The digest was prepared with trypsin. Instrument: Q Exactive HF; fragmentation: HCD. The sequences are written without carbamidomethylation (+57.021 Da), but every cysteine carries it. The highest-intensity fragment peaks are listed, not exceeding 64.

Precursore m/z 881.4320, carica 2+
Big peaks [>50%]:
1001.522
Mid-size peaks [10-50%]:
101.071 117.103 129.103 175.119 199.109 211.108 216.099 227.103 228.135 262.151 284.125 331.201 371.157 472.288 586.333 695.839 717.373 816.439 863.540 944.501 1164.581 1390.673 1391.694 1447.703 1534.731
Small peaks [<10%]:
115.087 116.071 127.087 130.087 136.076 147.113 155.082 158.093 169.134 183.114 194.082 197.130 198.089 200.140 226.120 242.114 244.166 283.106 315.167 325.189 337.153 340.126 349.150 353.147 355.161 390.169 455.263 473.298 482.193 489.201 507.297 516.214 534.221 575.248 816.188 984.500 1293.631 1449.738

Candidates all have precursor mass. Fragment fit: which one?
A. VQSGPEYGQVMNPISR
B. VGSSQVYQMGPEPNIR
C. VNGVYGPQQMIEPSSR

Option A.

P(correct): 99%
Peaks accounted for: y1 = 175.119 | y2 = 262.151 | y4 = 472.288 | y5 = 586.333 | y6 = 717.373 | y7 = 816.439 | y8 = 944.501 | y9 = 1001.522 | y10 = 1164.581 | y11 = 1293.631 | y12 = 1390.673 | y12++ = 695.839 | y13 = 1447.703 | y14 = 1534.731 | b2 = 228.135 | b3 = 315.167 | y1-NH3 = 158.093 | y4-NH3 = 455.263 | y9-NH3 = 984.500 | b2-NH3 = 211.108 | b4-NH3 = 355.161 | a2 = 200.140 | internal GP-CO = 127.087 | internal GP = 155.082 | internal QS-H2O = 198.089 | internal PE-CO = 199.109 | internal QS = 216.099 | internal PE = 227.103 | internal SGP = 242.114 | internal GPE = 284.125 | internal NPI = 325.189 | internal YGQ = 349.150 | internal SGPE = 371.157 | internal PEY = 390.169 | internal PEYGQ = 575.248 | imm(Q) = 101.071 | imm(Y) = 136.076